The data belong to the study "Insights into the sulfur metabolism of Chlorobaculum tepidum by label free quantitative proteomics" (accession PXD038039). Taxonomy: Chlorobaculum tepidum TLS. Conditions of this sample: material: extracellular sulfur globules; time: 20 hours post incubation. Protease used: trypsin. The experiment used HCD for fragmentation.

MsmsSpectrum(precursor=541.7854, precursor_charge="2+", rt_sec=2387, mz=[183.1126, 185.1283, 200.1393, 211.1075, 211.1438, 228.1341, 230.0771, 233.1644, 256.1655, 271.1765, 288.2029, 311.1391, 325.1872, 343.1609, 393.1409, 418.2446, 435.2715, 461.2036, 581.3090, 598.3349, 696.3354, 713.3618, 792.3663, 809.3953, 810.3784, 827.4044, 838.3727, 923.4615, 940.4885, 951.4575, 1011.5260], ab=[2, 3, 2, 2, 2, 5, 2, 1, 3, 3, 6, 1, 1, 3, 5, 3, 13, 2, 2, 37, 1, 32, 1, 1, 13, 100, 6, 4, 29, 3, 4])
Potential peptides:
1) AAINDYFIR (0.99)
Elemental formula: C50H75N13O14 | Theoretical neutral mass: 1081.5556 Da | Mass error: +0.6 ppm | Explained intensity: 93% | Bonds covered: 7 of 8 | Protein match: IscU protein (iscU, Q8KB04) | Species: Chlorobaculum tepidum | Precursor neutral mass: 1081.556 Da
Ions assigned:
288.20 → y2
435.27 → y3
598.33 → y4
713.36 → y5
827.40 → y6
940.49 → y7
1011.53 → y8
256.17 → b3
271.18 → y2-NH3
418.24 → y3-NH3
581.31 → y4-NH3
696.34 → y5-NH3
809.40 → y6-H2O
810.38 → y6-NH3
923.46 → y7-NH3
185.13 → AI internal
200.14 → IN-CO internal
228.13 → IN internal
230.08 → ND internal
311.14 → YF internal
343.16 → IND internal
393.14 → NDY internal